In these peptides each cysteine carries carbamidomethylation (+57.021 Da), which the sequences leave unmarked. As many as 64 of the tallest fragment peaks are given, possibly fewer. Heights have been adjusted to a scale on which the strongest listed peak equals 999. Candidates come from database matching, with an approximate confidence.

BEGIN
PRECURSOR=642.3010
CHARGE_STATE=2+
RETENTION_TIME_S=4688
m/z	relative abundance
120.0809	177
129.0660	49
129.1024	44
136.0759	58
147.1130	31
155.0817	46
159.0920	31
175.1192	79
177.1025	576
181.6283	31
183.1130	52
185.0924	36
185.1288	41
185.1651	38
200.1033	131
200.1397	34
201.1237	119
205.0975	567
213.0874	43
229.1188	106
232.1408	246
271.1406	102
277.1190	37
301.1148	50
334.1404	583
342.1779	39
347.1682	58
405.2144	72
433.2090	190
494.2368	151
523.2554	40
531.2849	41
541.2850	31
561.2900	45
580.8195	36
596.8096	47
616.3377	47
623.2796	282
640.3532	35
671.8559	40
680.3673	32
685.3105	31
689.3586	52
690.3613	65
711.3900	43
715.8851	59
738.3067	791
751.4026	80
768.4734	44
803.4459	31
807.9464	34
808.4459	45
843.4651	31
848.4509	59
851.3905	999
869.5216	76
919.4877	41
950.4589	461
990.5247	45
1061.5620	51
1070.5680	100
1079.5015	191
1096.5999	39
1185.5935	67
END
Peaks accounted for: y1 +R 175.1192, y2 +G 232.1408, y3 +D 347.1682, y4 +F 494.2368, y5 +E 623.2796, y6 +D 738.3067, y7 +I 851.3905, y8 +V 950.4589, y9 +E 1079.5015, b2 +GF 205.0975, b3 +E 334.1404, b4 +V 433.2090, a2 177.1025, a4 405.2144, internal-EV-CO 201.1237, internal-EV 229.1188, internal-FE 277.1190, imm F 120.0809
Candidate: GFEVIDEFDGR [firm, 99%]
Modifications: none | Precursor error: +3.5 ppm | Share of listed intensity explained: 72% | Backbone bonds with an ion: 9 of 10 | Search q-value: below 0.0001 | Observed mass: 1282.587 Da

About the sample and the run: The sample originates from Cricetulus griseus. Conditions of this sample: strain: CHO-K1GS (non-antibody producing); material: cell pellet; medium: CD FortiCHO with 4 mM L-glutamine; treatment: cycloheximide before harvest; dose: 100 µg/ml for 5 min; time: 96 h (exponential phase). Digestion protease: trypsin. Recorded with HCD fragmentation (instrument: Orbitrap Eclipse).